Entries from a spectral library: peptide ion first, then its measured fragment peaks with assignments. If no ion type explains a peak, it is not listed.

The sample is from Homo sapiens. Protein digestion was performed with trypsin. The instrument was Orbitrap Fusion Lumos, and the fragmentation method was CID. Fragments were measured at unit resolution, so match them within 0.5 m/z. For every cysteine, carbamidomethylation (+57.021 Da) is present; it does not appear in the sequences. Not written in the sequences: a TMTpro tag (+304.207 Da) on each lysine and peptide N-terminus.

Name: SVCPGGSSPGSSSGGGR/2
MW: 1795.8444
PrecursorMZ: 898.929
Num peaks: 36
392.58 25 b1
433.36 7 y5
463.52 5 a2
473.40 13 b2-H2O
491.35 36 b2
520.35 7 y6
607.26 4 y7
623.47 21 a3
651.42 86 b3
652.39 7 b3 iso1
744.31 4 y9-NH3
761.39 52 y9
805.34 13 b5
831.37 5 y10-NH3
848.58 26 y10
862.72 9 b6
890.03 74 p-H2O++
935.34 8 y11
949.42 16 b7
992.32 9 y12
1018.41 20 b8-H2O
1036.45 40 b8
1049.51 10 y13
1128.53 6 y14-H2O
1146.62 100 y14
1147.57 12 y14 iso1
1190.85 5 b10
1277.67 8 b11
1289.51 4 y15-NH3
1306.55 61 y15
1307.38 14 y15 iso1
1346.64 6 b12-H2O
1405.67 24 y16
1451.57 11 b13
1622.77 4 b16
1623.89 5 b16 iso1
Assignment confidence: 99%